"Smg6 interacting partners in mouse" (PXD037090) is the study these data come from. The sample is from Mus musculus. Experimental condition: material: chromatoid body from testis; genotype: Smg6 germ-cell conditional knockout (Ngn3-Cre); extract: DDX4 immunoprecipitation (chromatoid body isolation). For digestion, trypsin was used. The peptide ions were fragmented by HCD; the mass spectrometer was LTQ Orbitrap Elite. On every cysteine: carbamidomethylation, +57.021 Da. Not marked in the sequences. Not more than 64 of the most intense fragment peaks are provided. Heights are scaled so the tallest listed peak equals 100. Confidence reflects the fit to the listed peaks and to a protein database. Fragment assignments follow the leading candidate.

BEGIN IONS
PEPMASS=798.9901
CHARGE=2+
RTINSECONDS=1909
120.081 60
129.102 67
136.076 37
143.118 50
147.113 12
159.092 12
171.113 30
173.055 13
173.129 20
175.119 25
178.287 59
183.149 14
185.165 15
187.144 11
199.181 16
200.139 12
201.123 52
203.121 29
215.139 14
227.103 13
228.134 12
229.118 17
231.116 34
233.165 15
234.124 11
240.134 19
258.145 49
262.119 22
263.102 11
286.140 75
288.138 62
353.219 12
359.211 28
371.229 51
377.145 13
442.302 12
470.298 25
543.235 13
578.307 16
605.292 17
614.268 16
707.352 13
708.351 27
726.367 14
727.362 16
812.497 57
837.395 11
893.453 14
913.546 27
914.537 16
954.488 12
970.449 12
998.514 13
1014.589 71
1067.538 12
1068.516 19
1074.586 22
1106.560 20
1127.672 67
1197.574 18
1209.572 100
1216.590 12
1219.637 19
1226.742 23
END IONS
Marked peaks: 175.12 [y1+ +R], 812.50 [y8+], 913.55 [y9+ +T], 1014.59 [y10+ +T], 1127.67 [y11+ +L], 1226.74 [y12+ +V], 258.15 [b3+ +SGL], 371.23 [b4+ +L], 470.30 [b5+ +V], 240.13 [b3-H2O+], 353.22 [b4-H2O+], 442.30 [a5+]
Top candidate: SGLLVLTTPLATLAAR - 90%
PTMs: none; Chemical formula: C72H129N19O21; Theoretical neutral mass: 1595.9610 Da; Matched intensity: 26%; Backbone bonds with an ion: 7 of 15; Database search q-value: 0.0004; Protein: Bifunctional coenzyme A synthase (Coasy, Q9DBL7); Position in protein: 6-21
Likely co-fragmented peptide: MVGVPAAFDMMLTGR/2 at m/z 798.39, with 231.12 [b2+], 288.14 [b3+], 708.35 [y6+], 970.45 [y8+], 1209.57 [y11+]